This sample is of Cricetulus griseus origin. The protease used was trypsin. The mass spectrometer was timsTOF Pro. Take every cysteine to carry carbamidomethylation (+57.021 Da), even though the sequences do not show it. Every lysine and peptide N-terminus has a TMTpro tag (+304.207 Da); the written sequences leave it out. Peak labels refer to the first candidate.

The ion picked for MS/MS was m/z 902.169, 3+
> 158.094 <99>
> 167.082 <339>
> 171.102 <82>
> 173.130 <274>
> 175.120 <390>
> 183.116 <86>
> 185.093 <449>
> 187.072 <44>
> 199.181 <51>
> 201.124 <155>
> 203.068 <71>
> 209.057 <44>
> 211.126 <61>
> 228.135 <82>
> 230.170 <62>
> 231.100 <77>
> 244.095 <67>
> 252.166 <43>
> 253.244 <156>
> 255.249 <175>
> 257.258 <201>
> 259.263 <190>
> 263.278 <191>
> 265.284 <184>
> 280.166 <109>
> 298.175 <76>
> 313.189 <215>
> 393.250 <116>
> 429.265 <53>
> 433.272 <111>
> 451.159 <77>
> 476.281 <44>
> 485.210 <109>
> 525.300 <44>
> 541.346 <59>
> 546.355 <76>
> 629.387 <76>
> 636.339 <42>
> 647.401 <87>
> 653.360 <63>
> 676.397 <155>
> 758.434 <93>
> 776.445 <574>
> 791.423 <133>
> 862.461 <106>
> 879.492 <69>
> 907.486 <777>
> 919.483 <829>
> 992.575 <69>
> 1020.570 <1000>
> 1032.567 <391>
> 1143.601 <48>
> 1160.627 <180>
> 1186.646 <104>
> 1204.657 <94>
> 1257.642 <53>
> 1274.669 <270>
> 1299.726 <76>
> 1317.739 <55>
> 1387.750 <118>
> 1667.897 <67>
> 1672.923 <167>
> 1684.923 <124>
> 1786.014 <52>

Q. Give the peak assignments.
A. 175.120: y1 +R | 476.281: y4 +TSL | 676.397: y6 +SL | 791.423: y7 +D | 862.461: y8 +A | 919.483: y9 +G | 1032.567: y10 +L | 1160.627: y11 +Q | 1274.669: y12 +N | 1387.750: y13 +L | 1684.923: y16 +PSI | 433.272: b1 +Q | 546.355: b2 +L | 647.401: b3 +T | 776.445: b4 +E | 907.486: b5 +M | 1020.570: b6 +L | 1204.657: b8 +PS | 1317.739: b9 +I | 1672.923: b12 +LNQ | 1786.014: b13 +L | 158.094: y1-NH3 | 1143.601: y11-NH3 | 1257.642: y12-NH3 | 1667.897: y16-NH3 | 629.387: b3-H2O | 758.434: b4-H2O | 1186.646: b8-H2O | 1299.726: b9-H2O | 879.492: a5 | 992.575: a6 | 167.082: internal PS-H2O | 173.130: internal SI-CO | 185.093: internal PS | 187.072: internal AD | 201.124: internal SI | 203.068: internal DS | 228.135: internal LN | 280.166: internal LPS-H2O | 298.175: internal LPS | 525.300: internal PSILN | 653.360: internal PSILNQ

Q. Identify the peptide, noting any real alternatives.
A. QLTEMLPSILNQLGADSLTSLR
Confidence in the match: 0.99

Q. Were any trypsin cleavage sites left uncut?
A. No missed sites.